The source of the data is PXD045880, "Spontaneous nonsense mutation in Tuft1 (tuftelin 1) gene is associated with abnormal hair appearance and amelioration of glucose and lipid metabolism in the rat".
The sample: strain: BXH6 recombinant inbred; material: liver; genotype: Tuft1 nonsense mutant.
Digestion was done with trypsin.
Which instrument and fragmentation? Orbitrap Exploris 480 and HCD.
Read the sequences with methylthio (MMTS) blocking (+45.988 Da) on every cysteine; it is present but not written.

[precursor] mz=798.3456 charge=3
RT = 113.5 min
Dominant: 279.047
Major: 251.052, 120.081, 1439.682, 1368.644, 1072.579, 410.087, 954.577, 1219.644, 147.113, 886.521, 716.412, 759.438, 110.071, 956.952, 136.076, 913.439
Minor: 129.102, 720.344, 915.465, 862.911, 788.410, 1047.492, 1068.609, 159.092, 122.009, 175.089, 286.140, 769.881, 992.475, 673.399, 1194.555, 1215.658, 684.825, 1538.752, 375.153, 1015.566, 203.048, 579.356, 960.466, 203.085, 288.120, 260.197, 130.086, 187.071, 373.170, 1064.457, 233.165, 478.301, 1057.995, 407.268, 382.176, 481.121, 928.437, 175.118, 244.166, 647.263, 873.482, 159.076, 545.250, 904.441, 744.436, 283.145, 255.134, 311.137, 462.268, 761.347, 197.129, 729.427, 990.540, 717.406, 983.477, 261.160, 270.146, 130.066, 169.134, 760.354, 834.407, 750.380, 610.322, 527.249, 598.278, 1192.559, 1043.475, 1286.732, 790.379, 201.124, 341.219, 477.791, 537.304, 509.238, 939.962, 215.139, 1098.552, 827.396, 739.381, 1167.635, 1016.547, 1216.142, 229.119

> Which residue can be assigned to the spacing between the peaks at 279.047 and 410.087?
The spacing of 131.040 matches methionine (M), whose residue mass is 131.040.

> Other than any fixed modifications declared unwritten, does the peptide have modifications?
No.

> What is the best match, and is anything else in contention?
CEMASTGEVACFGEGIHTAFLK
Reliability: 99%
Next best: n/a

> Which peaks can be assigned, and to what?
imm(H) = 110.071, imm(F) = 120.081, a1 = 122.009, y1-H2O = 129.102, y1-NH3 = 130.086, y1 = 147.113, AS internal = 159.076, MA-CO internal = 175.089, GE internal = 187.071, EV-CO internal = 201.124, MA internal = 203.085, EV internal = 229.119, FL-CO internal = 233.165, a2 = 251.052, y2 = 260.197, FL internal = 261.160, b2 = 279.047, GEV internal = 286.140, TGE internal = 288.120, STGE internal = 375.153, y3 = 407.268, b3 = 410.087, y4 = 478.301, b4 = 481.121, y5 = 579.356, y11 2+ = 610.322, y12 2+ = 684.825, y6 = 716.412, y13 2+ = 720.344, y14 2+ = 769.881, y15 2+ = 834.407, y16 2+ = 862.911, y8 = 886.521, y17-H2O 2+ = 904.441, y17 2+ = 913.439, y18 2+ = 956.952, y19-H2O 2+ = 983.477, y19 2+ = 992.475, y9 = 1015.566, y20 2+ = 1057.995, y10 = 1072.579, y11 = 1219.644, y12 = 1368.644, y13 = 1439.682, y14 = 1538.752

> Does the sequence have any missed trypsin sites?
No missed cleavages.